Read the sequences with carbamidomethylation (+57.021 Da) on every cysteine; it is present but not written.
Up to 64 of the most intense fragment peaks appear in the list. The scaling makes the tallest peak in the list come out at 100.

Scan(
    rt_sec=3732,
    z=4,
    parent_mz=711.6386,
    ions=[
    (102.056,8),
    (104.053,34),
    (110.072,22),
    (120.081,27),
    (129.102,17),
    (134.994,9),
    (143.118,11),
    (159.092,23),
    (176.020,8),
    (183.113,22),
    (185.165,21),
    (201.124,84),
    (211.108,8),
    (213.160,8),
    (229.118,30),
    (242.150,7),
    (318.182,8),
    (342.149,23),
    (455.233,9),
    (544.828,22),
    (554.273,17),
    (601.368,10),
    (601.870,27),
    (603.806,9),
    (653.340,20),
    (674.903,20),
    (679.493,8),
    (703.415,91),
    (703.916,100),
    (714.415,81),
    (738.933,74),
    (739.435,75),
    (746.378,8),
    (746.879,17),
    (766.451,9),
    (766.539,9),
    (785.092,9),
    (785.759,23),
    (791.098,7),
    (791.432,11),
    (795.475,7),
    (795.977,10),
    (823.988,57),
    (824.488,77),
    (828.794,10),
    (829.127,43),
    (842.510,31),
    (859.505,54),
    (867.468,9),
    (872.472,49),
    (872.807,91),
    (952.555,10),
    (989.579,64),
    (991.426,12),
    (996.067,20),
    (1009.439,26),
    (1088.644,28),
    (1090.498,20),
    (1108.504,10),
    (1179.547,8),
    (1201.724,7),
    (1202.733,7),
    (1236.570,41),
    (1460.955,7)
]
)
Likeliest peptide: EVMLENHSSVAGLAGFLVFKPELISR (high)
Calculated mass: 2842.5051 Da
Explained intensity: 81%
Bond coverage: 16 of 25
Protein: Zinc finger protein 7 (ZNF7, P17097)
Species: Homo sapiens
Order taken from the database: E1-V2, E5-H7, S9-V10, P21-R26
Peak labels:
102.056	a1
104.053	immonium M
110.072	immonium H
120.081	immonium F
185.165	LV-CO internal
201.124	a2
211.108	b2-H2O
213.160	LV internal
229.118	b2
242.150	AGL internal
318.182	GFL internal
342.149	b3-H2O
455.233	b4-H2O
544.828	y9^2
601.368	y10^2
674.903	y11^2
703.415	y12^2
703.916	y12^2 13C
714.415	y6
738.933	y13^2
739.435	y13^2 13C
791.098	y22^3
791.432	y22^3 13C
795.475	y14^2
795.977	y14^2 13C
823.988	y15^2
824.488	y15^2 13C
828.794	y23^3
842.510	y7
859.505	y16^2
872.472	y24^3
872.807	y24^3 13C
952.555	y18^2
989.579	y8
996.067	y19^2
1009.439	b9-H2O
1088.644	y9
1108.504	b10-H2O
1179.547	b11-H2O
1201.724	y10
1202.733	y10 13C
1236.570	b12-H2O

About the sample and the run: Species sampled: Homo sapiens. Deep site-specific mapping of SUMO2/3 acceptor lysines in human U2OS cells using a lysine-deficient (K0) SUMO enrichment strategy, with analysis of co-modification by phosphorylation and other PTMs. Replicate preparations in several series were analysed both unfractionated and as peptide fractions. Recorded for this sample: strain: U2OS; material: cells; method: Q Exactive HF; fraction: F6. The peptides come from proteins digested with trypsin. Fragmentation was done with HCD.